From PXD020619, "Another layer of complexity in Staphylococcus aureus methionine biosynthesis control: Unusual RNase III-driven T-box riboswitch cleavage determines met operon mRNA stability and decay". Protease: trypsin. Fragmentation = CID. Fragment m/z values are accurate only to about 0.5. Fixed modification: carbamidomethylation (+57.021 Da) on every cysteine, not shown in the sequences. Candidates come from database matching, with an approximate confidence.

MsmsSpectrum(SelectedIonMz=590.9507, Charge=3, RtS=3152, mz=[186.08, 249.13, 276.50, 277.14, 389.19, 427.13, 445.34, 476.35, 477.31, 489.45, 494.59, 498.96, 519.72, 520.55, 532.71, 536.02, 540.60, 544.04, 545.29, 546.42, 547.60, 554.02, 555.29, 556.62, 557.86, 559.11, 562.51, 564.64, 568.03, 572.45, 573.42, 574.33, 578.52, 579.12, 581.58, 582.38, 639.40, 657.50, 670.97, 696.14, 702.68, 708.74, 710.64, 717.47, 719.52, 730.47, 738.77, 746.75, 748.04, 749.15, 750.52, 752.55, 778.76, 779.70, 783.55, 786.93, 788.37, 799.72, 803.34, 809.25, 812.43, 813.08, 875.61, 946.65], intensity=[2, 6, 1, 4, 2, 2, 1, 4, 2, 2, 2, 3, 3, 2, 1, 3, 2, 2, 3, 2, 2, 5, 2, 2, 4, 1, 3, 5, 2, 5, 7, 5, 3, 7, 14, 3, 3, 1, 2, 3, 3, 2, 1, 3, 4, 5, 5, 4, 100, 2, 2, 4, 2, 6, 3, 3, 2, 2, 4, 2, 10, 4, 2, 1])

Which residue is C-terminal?
That is lysine (K).

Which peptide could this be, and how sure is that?
FEGCYHGHSDSLLIK(+8.01)
Est. probability: 99%
Other possibilities: -

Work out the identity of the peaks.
{"748.04": "y13++", "581.58": "y5", "812.43": "y14++", "249.13": "a2", "719.52": "y12++", "277.14": "b2", "752.55": "b13++", "557.86": "y10++", "582.38": "y5 isotope", "783.55": "y7"}

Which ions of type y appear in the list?
y5, y7, y10, y12, y13 and y14.

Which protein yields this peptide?
Glutamate-1-semialdehyde 2,1-aminomutase 1 (hemL1, A6QHK1), residues 140 to 154.

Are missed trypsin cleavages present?
No site was missed.

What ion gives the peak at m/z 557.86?
The peak at m/z 557.86 is y10++: the last 10 residues (HGHSDSLLIK), charge 2+.